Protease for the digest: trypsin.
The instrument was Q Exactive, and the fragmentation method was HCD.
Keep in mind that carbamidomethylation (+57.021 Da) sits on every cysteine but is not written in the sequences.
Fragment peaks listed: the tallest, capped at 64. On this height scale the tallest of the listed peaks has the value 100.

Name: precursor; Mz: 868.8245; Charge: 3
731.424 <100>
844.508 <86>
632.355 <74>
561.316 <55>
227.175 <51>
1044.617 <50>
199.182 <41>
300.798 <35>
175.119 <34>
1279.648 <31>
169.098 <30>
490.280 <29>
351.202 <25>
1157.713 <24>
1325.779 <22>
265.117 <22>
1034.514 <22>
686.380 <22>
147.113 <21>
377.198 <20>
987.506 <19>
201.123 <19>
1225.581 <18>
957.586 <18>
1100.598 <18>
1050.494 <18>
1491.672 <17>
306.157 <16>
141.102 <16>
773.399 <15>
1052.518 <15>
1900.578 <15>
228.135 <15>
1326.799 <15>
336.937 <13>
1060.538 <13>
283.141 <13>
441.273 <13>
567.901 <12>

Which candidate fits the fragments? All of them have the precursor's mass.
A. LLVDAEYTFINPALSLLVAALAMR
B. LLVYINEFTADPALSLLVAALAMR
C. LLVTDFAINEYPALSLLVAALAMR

The answer is A. Matched fragment ions of the b and y series: 16 for A, 14 for B and 14 for C.

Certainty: 99%
Labelled peaks: 731.42 y7; 844.51 y8; 632.36 y6; 561.32 y5; 227.18 b2; 1044.62 y10; 199.18 a2; 175.12 y1; 1279.65 b11; 169.10 PA internal; 490.28 y4; 1157.71 y11; 1325.78 y13; 265.12 YT internal; 1034.51 b9-H2O; 377.20 y3; 201.12 LS internal; 957.59 y9; 306.16 y2; 141.10 PA-CO internal; 1052.52 b9; 228.14 IN internal; 283.14 NPA internal; 441.27 b4